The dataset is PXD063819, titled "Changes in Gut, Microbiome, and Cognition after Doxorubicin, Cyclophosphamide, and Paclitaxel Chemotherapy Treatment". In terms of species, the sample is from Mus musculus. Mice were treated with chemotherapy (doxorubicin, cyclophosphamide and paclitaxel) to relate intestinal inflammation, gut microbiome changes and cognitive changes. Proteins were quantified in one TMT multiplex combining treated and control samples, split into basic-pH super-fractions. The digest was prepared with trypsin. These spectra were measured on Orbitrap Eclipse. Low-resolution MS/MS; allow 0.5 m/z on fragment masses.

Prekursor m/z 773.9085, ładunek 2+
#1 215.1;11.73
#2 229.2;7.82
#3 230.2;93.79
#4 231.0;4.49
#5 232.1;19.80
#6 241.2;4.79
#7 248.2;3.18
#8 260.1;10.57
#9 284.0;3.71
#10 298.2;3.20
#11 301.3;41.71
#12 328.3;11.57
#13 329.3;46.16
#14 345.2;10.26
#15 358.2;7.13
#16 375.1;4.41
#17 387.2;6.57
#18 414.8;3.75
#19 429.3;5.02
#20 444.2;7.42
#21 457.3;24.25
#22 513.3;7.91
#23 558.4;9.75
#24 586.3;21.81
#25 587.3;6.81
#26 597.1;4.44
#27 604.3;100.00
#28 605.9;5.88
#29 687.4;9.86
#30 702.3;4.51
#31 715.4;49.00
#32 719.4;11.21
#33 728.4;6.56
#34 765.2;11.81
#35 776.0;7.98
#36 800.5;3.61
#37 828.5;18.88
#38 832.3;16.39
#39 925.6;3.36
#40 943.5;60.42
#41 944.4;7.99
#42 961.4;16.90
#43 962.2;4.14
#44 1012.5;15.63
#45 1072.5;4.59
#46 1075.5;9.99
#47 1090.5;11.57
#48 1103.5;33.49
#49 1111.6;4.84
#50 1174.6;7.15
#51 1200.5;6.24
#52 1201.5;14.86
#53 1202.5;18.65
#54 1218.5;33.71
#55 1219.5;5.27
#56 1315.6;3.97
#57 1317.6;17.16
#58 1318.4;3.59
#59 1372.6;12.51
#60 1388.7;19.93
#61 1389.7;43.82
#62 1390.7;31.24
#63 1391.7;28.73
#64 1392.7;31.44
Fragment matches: 232.1 y2+, 345.2 y3+, 444.2 y4+, 604.3 y5+, 719.4 y6+, 832.3 y7+, 961.4 y8+, 1090.5 y9+, 1218.5 y10+, 329.3 b1+, 457.3 b2+, 586.3 b3+, 715.4 b4+, 828.5 b5+, 943.5 b6+, 1103.5 b7+, 1202.5 b8+, 1315.6 b9+, 1372.6 b10+, 215.1 y2-NH3+, 702.3 y6-NH3+, 1072.5 y9-H2O+, 1200.5 y10-H2O+, 1201.5 y10-NH3+, 925.6 b6-H2O+, 301.3 a1+, 429.3 a2+, 558.4 a3+, 687.4 a4+, 800.5 a5+, 1075.5 a7+, 1174.6 a8+, 765.2 prec-H2O++, 962.2 y8+ iso1, 1219.5 y10+ iso1
Best candidate: [+229.1629]-VQEEIDC[+57.0215]VIGR (prob. 99%)
Elemental formula: C62[13C]4H112N17[15N]O22S; Calculated mass: 1545.8024 Da; Protein: unspecific monooxygenase (Cyp2c65, Q148B1); Position in protein: 323-333